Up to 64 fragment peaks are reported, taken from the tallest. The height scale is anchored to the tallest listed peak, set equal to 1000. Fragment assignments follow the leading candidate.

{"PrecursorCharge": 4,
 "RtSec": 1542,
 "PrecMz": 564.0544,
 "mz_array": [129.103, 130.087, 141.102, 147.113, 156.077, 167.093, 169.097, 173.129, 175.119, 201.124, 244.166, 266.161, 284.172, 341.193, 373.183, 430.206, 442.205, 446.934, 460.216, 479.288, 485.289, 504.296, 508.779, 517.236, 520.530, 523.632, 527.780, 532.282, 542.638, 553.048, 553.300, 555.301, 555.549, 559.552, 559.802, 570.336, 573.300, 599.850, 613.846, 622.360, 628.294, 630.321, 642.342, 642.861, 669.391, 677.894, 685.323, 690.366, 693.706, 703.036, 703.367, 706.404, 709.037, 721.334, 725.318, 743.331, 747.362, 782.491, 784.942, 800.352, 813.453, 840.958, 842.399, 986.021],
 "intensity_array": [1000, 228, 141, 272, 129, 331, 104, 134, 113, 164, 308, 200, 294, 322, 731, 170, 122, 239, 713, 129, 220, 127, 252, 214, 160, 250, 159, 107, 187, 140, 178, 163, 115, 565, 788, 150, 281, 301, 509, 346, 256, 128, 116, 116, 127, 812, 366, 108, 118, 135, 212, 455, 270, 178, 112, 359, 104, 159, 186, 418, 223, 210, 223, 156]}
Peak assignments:
y1	147.113
y2	284.172
y6	743.331
y7	842.399
y14++	840.958
b3	373.183
b4	460.216
b5	573.300
b7	747.362
b9++	508.779
b11++	613.846
b12++	706.404
b13+++	504.296
b14++	813.453
b14+++	542.638
b18+++	703.036
y1-H2O	129.103
y1-NH3	130.087
y2-H2O	266.161
y6-H2O	725.318
b4-H2O	442.205
p-H2O++++	559.552
p-NH3++++	559.802
internal-SL-CO	173.129
internal-SL	201.124
b18+++ M+1	703.367
Rank 1: RTDSLSSLRPIK[Carbamidomethyl]VDSQEHK, tentative, 60%; RTDSLSSLRPIKVDSQEH[Carbamidomethyl]K, doubtful, 5%; RTDSLSSLRPIKVDSQE[Carbamidomethyl]HK, doubtful, 5%; another sequence or form, doubtful, 30%
The doubt is over which residue is modified.
Neutral mass: 2252.188 Da

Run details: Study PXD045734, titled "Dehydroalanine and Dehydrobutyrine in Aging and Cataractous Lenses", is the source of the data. In terms of species, the sample is from Homo sapiens. Recorded for this sample: material: lens fiber cells; extract: urea-insoluble fraction. Cleaved with trypsin. MS/MS on Q Exactive, fragmentation by HCD.